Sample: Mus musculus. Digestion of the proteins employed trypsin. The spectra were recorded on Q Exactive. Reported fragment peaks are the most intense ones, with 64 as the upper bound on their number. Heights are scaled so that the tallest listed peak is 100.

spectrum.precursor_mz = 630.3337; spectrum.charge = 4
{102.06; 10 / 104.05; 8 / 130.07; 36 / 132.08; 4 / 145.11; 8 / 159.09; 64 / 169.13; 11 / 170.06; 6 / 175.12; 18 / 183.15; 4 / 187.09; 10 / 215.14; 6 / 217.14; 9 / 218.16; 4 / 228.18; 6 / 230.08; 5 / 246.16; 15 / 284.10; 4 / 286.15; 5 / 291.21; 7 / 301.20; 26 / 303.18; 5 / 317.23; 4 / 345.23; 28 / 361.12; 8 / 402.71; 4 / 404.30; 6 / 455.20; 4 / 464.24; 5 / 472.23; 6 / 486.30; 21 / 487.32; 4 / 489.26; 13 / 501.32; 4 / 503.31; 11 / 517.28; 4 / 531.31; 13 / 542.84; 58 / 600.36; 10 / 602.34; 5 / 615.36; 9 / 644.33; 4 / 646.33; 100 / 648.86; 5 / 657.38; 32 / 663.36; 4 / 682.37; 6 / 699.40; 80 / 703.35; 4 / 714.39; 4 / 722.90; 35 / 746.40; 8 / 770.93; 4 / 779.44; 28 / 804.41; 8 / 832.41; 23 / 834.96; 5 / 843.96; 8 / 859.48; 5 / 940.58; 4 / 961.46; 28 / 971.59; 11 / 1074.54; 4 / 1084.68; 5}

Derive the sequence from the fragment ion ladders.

In neutral form, the 4+ precursor at m/z 630.3337 has a mass of 2517.306 Da.

With water plus a proton (19.018) as the starting point, the y ladder from the C-terminus reads:
y1 175.12: +156.10 = R
y2 303.18: +128.06 = Q
y3 489.26: +186.08 = W
y4 602.34: +113.08 = L/I
y5 699.40: +97.06 = P
y6 971.59: +272.19 = K(+144.10)
y7 1084.68: +113.09 = L/I
Between the last y ion and the whole peptide (MH+): 1433.63 = a gap, left open

The b ladder begins at 1.007 (a proton) and is read from the N-terminus:
b1 246.16: +245.15 = T with the terminal +144.10
b2 345.23: +99.07 = V
b3 531.31: +186.08 = W
b4 646.33: +115.02 = D
b5 832.41: +186.08 = W
b6 961.46: +129.05 = E
b7 1074.54: +113.08 = L/I

Between the cleavages of b 1074.54 and y 1084.68, by the precursor mass: 360.10 = a gap, left open

Partial sequence: (itraq4)-TVWDWEL<gap 360.10>LK(itraq4)PLWQR. L is written for L/I.

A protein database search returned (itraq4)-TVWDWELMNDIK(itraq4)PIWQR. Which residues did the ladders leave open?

MND accounts for the 360.10 gap (calc. 360.110).
Its calculated mass is 2517.308 Da, and the precursor gives 2517.306.

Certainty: very strong, 99%
Labelled peaks:
  646.33 b4
  699.40 y5
  159.09 immonium W
  542.84 y7 2+
  722.90 y10 2+
  657.38 y9 2+
  779.44 y11 2+
  345.23 b2
  961.46 b6
  832.41 b5
  486.30 y6 2+
  175.12 y1
  246.16 b1
  531.31 b3
  489.26 y3
  971.59 y6
  503.31 a3
  102.06 immonium E
  600.36 y8 2+
  615.36 int(NDIK(itraq4))
  843.96 y12 2+
  804.41 a5
  145.11 intact tag
  361.12 int(MND)
  104.05 immonium M
  472.23 y3-NH3
  682.37 y5-NH3
  648.86 y9-NH3 2+
  834.96 y12-H2O 2+
  303.18 y2
  286.15 y2-NH3
  602.34 y4
  230.08 int(ND)
  1084.68 y7
  218.16 a1
  1074.54 b7
  714.39 y10-NH3 2+
  501.32 int(DIK(itraq4))
  770.93 y11-NH3 2+
  317.23 a2